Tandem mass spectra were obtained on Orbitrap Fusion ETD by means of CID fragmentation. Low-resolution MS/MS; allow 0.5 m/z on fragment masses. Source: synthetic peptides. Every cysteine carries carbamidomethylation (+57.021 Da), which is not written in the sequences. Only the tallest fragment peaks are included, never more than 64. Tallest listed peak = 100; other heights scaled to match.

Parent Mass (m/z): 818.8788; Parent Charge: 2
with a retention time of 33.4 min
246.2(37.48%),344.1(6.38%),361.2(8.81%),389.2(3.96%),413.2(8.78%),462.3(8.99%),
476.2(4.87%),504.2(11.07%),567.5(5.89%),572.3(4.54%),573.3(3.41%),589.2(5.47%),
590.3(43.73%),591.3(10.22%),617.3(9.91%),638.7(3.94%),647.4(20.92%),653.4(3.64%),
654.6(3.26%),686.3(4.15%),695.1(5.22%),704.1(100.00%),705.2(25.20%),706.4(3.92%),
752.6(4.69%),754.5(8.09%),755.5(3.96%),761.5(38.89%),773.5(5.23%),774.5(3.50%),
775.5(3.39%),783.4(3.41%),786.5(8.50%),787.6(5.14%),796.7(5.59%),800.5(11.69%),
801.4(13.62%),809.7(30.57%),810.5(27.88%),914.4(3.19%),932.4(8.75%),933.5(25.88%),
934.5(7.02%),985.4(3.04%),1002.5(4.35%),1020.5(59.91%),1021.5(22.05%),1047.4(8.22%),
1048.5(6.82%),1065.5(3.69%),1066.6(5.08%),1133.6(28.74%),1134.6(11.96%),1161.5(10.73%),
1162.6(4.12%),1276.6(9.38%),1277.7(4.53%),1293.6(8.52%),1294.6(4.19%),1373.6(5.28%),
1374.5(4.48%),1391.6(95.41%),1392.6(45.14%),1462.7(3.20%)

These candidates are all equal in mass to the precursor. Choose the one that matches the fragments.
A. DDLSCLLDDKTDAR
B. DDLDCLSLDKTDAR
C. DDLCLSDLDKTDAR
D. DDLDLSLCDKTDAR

DDLCLSDLDKTDAR, option C.

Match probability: 0.99
Ion assignments: [(246.2, "y_2"), (361.2, "y_3"), (462.3, "y_4"), (476.2, "a_4"), (504.2, "b_4"), (567.5, "y_10 2+"), (572.3, "y_5-H2O"), (589.2, "a_5"), (590.3, "y_5"), (591.3, "y_5 13C"), (617.3, "b_5"), (647.4, "y_11 2+"), (686.3, "b_6-H2O"), (704.1, "y_12 2+"), (761.5, "y_13 2+"), (800.5, "y_7-H2O"), (801.4, "y_7-NH3"), (809.7, "p-H2O 2+"), (914.4, "b_8-H2O"), (932.4, "b_8"), (933.5, "y_8"), (934.5, "y_8 13C"), (1002.5, "y_9-H2O"), (1020.5, "y_9"), (1021.5, "y_9 13C"), (1047.4, "b_9"), (1048.5, "b_9 13C"), (1133.6, "y_10"), (1134.6, "y_10 13C"), (1276.6, "b_11"), (1277.7, "b_11 13C"), (1293.6, "y_11"), (1294.6, "y_11 13C"), (1373.6, "b_12-H2O"), (1391.6, "b_12"), (1392.6, "b_12 13C"), (1462.7, "b_13")]